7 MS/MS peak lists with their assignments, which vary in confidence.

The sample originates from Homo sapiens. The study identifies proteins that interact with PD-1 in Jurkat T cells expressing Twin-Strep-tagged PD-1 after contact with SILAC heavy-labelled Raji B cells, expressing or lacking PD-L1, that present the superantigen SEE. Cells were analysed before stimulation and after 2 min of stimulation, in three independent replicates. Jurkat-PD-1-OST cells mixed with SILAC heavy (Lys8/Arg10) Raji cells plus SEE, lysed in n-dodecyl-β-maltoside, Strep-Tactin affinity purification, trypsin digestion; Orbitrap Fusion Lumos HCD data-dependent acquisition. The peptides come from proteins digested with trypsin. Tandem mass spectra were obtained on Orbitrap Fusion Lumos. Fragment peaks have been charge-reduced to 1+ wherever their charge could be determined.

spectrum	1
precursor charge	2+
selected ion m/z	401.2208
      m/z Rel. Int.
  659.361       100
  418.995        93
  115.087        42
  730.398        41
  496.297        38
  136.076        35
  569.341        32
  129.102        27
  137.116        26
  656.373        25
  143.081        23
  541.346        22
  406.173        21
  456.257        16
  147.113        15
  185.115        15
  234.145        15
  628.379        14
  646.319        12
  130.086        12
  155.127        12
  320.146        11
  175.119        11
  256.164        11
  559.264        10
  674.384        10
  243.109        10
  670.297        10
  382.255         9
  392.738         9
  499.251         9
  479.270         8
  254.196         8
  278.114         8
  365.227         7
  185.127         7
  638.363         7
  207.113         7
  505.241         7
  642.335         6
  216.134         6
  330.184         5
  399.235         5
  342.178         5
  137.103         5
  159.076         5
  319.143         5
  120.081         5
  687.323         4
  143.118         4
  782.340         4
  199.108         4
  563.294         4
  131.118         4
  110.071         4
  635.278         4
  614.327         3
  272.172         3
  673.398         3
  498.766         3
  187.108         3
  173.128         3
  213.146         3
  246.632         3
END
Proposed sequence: AAYNQVK[Label:13C(6)15N(2)]
Confidence: 99%
Interpreted peaks:
y1 155.127
y2 254.196
y3 382.255
y4 496.297
y5 659.361
y5(2+) 330.184
y6 730.398
b2 143.081
y1-H2O 137.116
y3-NH3 365.227
y4-NH3 479.270
y5-NH3 642.335
a2 115.087
int(NQV) 342.178
int(YNQ) 406.173
int(YNQV) 505.241
imm Y 136.076

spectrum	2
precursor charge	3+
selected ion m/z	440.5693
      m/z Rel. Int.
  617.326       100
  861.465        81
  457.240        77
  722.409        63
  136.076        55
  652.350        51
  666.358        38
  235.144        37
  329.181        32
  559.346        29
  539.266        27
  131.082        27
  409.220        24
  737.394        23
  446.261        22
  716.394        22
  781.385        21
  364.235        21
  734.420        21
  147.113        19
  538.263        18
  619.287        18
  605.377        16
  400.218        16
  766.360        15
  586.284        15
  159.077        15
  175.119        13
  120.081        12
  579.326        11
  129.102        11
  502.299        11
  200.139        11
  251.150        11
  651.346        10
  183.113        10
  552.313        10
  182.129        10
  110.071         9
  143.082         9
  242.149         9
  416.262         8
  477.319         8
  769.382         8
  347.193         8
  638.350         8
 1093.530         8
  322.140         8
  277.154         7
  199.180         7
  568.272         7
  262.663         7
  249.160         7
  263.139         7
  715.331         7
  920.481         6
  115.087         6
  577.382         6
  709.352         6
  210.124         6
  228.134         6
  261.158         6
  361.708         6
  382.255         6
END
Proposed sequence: IIHLQEEGASGR[Label:13C(6)15N(4)]
Confidence: 99%
Interpreted peaks:
y2 242.149
y3 329.181
y4 400.218
y5 457.240
y6 586.284
y7 715.331
y10 1093.530
b3 364.235
b4 477.319
b5 605.377
b6 734.420
b8 920.481
y6-H2O 568.272
y10-H2O(2+) 538.263
a2 199.180
a5 577.382
imm H 110.071

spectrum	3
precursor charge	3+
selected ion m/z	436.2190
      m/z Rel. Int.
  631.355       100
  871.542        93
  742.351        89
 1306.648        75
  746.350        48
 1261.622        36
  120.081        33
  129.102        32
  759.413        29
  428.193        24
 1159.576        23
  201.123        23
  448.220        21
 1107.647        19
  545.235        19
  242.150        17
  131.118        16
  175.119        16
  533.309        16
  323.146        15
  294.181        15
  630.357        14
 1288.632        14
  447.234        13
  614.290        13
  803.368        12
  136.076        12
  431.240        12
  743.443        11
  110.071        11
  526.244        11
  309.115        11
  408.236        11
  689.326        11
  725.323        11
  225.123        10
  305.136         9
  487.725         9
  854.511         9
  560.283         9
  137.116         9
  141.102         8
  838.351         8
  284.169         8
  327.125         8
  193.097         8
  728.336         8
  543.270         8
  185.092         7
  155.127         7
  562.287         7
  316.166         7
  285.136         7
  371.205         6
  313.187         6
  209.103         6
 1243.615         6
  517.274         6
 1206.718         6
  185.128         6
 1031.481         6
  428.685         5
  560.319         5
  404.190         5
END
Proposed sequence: [Carbamidomethyl]-FKDLGEEHFK
Confidence: 60%
Other possibilities: FK[Carbamidomethyl]DLGEEHFK [10%]; FKD[Carbamidomethyl]LGEEHFK [5%]; anything else [25%]
Interpreted peaks (first sequence):
y2 294.181
y3 431.240
y4 560.283
y5 689.326
y6 746.350
b3 448.220
y1-H2O 129.102
y6-H2O 728.336
y9-NH3(2+) 543.270
b2-NH3 316.166
p 1306.648
imm H 110.071
imm F 120.081

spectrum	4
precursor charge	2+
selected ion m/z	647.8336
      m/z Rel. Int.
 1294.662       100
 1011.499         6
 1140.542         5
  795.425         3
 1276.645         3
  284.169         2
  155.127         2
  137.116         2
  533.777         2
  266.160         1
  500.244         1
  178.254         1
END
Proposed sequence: IDR[Label:13C(6)15N(4)]TDAISEEK[Label:13C(6)15N(2)]
Confidence: 90%
Interpreted peaks:
y1 155.127
y2 284.169
y4 500.244
y9(2+) 533.777
b7 795.425
b9 1011.499
b10 1140.542
y1-H2O 137.116
y2-H2O 266.160
p 1294.662

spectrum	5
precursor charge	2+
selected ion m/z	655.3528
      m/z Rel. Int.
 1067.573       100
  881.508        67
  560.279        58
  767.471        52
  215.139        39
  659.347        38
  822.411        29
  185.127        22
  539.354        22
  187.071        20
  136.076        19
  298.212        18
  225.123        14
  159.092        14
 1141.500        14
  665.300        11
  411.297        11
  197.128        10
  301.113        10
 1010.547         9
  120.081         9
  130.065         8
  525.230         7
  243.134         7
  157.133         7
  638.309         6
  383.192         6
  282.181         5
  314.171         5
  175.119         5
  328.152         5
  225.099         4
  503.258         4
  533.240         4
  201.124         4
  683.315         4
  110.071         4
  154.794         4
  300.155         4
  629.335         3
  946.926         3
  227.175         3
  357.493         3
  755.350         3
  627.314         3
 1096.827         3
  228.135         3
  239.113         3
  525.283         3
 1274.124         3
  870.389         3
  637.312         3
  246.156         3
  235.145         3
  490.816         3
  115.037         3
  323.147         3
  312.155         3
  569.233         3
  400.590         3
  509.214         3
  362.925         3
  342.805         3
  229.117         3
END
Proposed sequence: ELGENLDQILR[Label:13C(6)15N(4)]
Confidence: 99%
Interpreted peaks:
y1 185.127
y2 298.212
y3 411.297
y4 539.354
y6 767.471
y7 881.508
y8 1010.547
y9 1067.573
b2 243.134
b3 300.155
y9-H2O(2+) 525.283
b2-H2O 225.123
b5-H2O 525.230
b6-H2O 638.309
a2 215.139
int(GE) 187.071
int(LD-CO) 201.124
int(IL) 227.175
int(NL) 228.135
int(LD) 229.117
int(GEN) 301.113

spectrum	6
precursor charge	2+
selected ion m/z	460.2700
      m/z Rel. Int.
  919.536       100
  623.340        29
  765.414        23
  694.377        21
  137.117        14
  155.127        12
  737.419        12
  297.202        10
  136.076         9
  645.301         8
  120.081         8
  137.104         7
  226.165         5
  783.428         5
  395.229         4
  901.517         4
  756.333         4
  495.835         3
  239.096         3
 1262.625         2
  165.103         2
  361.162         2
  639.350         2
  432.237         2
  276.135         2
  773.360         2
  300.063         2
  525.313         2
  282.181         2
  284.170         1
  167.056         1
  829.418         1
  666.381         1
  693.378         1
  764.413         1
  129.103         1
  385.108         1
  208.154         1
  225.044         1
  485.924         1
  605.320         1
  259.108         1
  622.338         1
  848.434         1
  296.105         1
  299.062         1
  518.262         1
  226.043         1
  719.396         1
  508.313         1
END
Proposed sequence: R[Label:13C(6)15N(4)]LDLDAAK[Label:13C(6)15N(2)]
Confidence: 99%
Interpreted peaks:
y1 155.127
y2 226.165
y3 297.202
y5 525.313
b3 395.229
b4 508.313
b5 623.340
b6 694.377
b7 765.414
y1-H2O 137.117
y2-H2O 208.154
a6 666.381
a7 737.419
p 919.536

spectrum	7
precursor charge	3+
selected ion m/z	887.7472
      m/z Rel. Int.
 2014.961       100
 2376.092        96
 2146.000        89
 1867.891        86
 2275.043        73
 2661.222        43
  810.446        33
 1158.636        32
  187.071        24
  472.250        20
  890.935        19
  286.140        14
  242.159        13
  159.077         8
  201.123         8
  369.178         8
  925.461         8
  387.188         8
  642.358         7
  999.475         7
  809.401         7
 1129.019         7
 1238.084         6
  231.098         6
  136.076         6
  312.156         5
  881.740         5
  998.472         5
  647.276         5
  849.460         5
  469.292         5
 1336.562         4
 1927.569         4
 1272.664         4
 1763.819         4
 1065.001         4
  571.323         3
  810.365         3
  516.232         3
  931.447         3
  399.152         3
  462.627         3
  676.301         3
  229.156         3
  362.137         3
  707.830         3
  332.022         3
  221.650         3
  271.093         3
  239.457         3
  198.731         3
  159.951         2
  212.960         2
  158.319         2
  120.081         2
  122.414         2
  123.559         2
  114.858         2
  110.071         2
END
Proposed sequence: GEVTEMFSYEESNPK[Label:13C(6)15N(2)]DPAAVTESK[Label:13C(6)15N(2)]
Confidence: 99%
Interpreted peaks:
y2 242.159
y4 472.250
y5 571.323
y6 642.358
y8 810.446
y11 1158.636
y15(2+) 809.401
y16(2+) 890.935
y17 1867.891
y18 2014.961
y19 2146.000
y20 2275.043
y21 2376.092
y22(2+) 1238.084
b2 187.071
b3 286.140
b4 387.188
b5 516.232
b6 647.276
y16-NH3 1763.819
y18-NH3(2+) 999.475
y19-NH3(2+) 1065.001
y20-H2O(2+) 1129.019
b4-H2O 369.178
a2 159.077
p-H2O(3+) 881.740
p 2661.222
int(VT) 201.123
int(TE) 231.098
int(TEM) 362.137
imm F 120.081
imm Y 136.076